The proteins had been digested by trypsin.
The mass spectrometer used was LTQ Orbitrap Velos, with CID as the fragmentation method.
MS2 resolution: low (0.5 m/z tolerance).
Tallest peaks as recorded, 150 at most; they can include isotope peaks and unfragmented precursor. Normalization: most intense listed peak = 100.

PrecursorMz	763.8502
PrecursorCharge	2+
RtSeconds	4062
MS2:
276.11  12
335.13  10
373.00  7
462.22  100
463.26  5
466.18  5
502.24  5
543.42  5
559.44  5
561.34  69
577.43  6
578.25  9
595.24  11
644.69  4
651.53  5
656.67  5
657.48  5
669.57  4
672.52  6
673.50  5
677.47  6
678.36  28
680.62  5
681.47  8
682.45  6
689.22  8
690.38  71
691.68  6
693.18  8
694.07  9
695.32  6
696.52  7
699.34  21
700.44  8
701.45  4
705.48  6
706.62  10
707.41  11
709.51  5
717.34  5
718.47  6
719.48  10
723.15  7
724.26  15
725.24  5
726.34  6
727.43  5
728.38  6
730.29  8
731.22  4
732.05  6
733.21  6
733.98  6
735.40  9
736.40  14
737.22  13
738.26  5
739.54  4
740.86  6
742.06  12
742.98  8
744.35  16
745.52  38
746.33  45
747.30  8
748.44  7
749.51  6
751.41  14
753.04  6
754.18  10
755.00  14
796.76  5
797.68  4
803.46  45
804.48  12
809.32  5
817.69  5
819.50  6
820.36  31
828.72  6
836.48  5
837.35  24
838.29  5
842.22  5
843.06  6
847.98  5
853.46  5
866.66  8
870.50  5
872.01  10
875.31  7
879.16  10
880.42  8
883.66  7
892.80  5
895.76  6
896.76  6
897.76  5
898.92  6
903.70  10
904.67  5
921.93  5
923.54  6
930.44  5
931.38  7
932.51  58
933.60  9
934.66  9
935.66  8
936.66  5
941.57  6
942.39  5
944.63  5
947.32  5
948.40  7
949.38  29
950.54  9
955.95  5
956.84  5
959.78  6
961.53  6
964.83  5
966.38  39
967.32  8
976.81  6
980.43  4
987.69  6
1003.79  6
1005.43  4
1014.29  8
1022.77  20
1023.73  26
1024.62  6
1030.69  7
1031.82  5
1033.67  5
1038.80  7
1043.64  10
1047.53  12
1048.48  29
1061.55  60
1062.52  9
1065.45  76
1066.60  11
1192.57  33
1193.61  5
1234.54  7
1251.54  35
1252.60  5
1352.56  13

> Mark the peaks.
462.22  y3
1065.45  b9
690.38  y5
561.34  y4
1061.55  y8
932.51  y7
803.46  y6
966.38  b8
1251.54  b10
1192.57  y9
820.36  b7-17
949.38  b8-17
1048.48  b9-17
678.36  y10^2
837.35  b7
724.26  b6
755.00  precursor-18^2
1352.56  b11
1047.53  b9-18
276.11  y2
804.48  y6 13C
1066.60  b9 13C
595.24  b5
335.13  b3
578.25  b5-17
933.60  y7 13C
735.40  y11^2
1062.52  y8 13C
950.54  b8-17 13C
967.32  b8 13C
1234.54  b10-17
948.40  b8-18
1252.60  b10 13C
466.18  b4
463.26  y3 13C
725.24  b6 13C
838.29  b7 13C
1193.61  y9 13C

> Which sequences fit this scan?
GNYMEELEVWTR
Chance of being right: 0.99